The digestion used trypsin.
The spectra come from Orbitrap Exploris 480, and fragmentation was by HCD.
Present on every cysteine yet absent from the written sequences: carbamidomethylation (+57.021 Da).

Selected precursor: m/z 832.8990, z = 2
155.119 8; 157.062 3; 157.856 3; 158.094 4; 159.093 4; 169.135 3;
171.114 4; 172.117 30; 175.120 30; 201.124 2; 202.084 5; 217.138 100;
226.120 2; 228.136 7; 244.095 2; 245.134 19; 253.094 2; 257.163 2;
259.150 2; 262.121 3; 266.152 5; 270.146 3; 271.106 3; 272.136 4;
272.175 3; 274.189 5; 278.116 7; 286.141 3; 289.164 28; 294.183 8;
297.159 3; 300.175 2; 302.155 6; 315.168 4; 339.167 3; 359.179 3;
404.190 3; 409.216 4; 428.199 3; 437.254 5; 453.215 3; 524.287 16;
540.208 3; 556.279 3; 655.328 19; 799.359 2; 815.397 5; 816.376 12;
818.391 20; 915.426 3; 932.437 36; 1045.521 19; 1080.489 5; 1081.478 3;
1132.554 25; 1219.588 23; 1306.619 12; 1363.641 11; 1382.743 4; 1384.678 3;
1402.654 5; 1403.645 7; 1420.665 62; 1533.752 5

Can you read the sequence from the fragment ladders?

The 2+ precursor ion, m/z 832.8990, has neutral mass 1663.783 Da.

From the C-terminus, the y series, with water plus one proton (19.018) as its origin:
y1 175.120: +156.102 = R
y2 274.189: +99.069 = V
y3 437.254: +163.065 = Y
y4 524.287: +87.033 = S
y5 655.328: +131.041 = M
y6 818.391: +163.063 = Y
y7 932.437: +114.046 = N
y8 1045.521: +113.084 = L/I
y9 1132.554: +87.033 = S
y10 1219.588: +87.034 = S
y11 1306.619: +87.031 = S
y12 1363.641: +57.022 = G
y13 1420.665: +57.024 = G
y14 1533.752: +113.087 = L/I
What remains between the final y ion and the whole peptide (MH+)? 131.04 = M

For the b series, read from the N-terminus and start from a proton (1.007):
b2 245.134: +244.127 = a gap consistent with F + P, or L/I + M
b3 302.155: +57.021 = G
b4 359.179: +57.024 = G

The peptide MLGGSSSLNYMSYVR is the match, with a theoretical mass of 1663.770 Da. The steps do not tell L from I, so the letters chosen there are not shown by the ladders.

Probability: 0.99
Matched peaks:
  175.120 y(1)
  274.189 y(2)
  437.254 y(3)
  524.287 y(4)
  655.328 y(5)
  818.391 y(6)
  932.437 y(7)
  1045.521 y(8)
  1132.554 y(9)
  1219.588 y(10)
  1306.619 y(11)
  1363.641 y(12)
  1420.665 y(13)
  1533.752 y(14)
  245.134 b(2)
  302.155 b(3)
  359.179 b(4)
  158.094 y(1)-NH3
  257.163 y(2)-NH3
  1402.654 y(13)-H2O
  1403.645 y(13)-NH3
  428.199 b(5)-H2O
  217.138 a(2)
  171.114 internal LG
  201.124 internal SL
  202.084 internal GGS
  228.136 internal LN
  278.116 internal NY
  297.159 internal SLN-H2O
  315.168 internal SLN